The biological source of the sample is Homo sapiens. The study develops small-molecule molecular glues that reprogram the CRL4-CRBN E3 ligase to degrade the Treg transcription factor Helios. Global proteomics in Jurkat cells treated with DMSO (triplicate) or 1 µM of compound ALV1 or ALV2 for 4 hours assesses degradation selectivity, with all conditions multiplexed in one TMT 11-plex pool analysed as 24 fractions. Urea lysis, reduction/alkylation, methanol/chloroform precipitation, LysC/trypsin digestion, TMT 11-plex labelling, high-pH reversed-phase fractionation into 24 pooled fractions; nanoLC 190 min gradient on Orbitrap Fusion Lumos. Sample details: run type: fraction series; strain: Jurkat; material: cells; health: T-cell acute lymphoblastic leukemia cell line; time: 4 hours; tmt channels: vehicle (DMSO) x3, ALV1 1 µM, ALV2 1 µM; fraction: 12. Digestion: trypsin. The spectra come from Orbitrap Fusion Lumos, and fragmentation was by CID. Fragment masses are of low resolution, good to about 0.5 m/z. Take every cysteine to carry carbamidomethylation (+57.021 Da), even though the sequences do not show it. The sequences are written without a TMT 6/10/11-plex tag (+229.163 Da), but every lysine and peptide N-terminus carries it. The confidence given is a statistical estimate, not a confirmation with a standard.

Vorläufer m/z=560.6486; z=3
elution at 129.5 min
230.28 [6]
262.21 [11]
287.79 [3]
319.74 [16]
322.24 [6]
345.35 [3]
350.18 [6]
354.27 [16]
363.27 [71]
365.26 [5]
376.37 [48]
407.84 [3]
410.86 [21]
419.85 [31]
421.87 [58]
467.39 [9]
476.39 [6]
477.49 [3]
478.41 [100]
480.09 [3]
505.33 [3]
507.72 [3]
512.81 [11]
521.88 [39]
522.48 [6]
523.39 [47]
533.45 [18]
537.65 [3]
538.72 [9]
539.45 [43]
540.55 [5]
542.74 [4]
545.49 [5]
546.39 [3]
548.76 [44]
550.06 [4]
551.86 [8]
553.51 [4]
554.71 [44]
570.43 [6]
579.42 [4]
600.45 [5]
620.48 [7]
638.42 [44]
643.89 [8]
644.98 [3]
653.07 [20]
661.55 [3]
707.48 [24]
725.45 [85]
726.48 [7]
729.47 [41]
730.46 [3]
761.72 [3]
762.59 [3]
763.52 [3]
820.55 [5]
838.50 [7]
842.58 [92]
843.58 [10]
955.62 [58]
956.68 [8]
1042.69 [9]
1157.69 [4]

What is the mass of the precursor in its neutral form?
1678.924 Da; that is (m/z − 1.00728) times 3.

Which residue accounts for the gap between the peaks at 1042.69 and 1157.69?
Here the gap is 115.00, a match for aspartate (D) with its residue mass of 115.03.

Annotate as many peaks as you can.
[(478.41, "b6^2"), (842.58, "b5"), (725.45, "y4"), (363.27, "y4^2"), (421.87, "b5^2"), (955.62, "b6"), (376.37, "y1"), (523.39, "y2"), (554.71, "precursor-18^3"), (638.42, "y3"), (729.47, "b4"), (521.88, "b7^2"), (419.85, "y5^2"), (707.48, "y4-18"), (410.86, "y5-18^2"), (653.07, "b9^2 or y9-18^2"), (319.74, "y3^2"), (262.21, "y2^2"), (512.81, "b7-18^2"), (843.58, "b5 M+1"), (467.39, "y6-18^2"), (1042.69, "b7"), (643.89, "b9-18^2"), (956.68, "b6 M+1"), (620.48, "y3-18"), (838.50, "y5"), (726.48, "y4 M+1"), (476.39, "y6^2"), (570.43, "b8-18^2"), (600.45, "b3"), (820.55, "y5-18"), (1157.69, "b8"), (579.42, "b8^2"), (730.46, "b4 M+1"), (505.33, "y2-18")]

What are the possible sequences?
1. QLEELLSDM[Oxidation]K (99%)